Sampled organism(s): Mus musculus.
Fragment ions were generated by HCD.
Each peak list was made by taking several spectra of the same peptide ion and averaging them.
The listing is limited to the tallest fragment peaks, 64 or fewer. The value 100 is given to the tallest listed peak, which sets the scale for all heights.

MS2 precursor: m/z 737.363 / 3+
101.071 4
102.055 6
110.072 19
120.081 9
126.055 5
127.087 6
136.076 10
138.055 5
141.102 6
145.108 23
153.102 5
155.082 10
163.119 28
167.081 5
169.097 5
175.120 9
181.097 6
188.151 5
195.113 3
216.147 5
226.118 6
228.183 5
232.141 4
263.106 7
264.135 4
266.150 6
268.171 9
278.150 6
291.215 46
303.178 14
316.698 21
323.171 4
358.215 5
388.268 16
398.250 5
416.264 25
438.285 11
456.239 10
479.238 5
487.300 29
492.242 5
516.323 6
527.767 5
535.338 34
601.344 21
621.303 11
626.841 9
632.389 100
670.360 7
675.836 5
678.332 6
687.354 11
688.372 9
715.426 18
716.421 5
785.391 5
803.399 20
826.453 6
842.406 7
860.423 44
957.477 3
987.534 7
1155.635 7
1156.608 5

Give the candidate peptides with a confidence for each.
#1 (itraq4)-ASIANSDGPPAGSQT(ph)PPFK(itraq4) [0.90]
#2 (itraq4)-ASIANSDGPPAGS(ph)QTPPFK(itraq4) [0.05]

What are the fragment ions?
Q immonium: 101.071
F immonium: 120.081
internal GP-28: 127.087
internal PA-28: 141.102
cleaved tag: 145.108
internal GP: 155.082
internal PA: 169.097
a1: 188.151
internal PP: 195.113
b1: 216.147
internal PAG: 226.118
internal PPA: 266.150
y3^2: 268.171
y1: 291.215
b2: 303.178
y4^2: 316.698
internal GPPA: 323.171
y5-98^2: 358.215
a3: 388.268
b3-18: 398.250
b3: 416.264
y2: 438.285
b4: 487.300
y3: 535.338
b5: 601.344
y11-98^2: 626.841
y4: 632.389
b6-18: 670.360
y11^2: 675.836
b6: 688.372
y5-98: 715.426
y5-98 M+1: 716.421
b7-18: 785.391
b7: 803.399
b8-18: 842.406
b8: 860.423
b9: 957.477
y8-98: 987.534
y10-98: 1155.635

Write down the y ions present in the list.
y1, y2, y3, y4 and y11.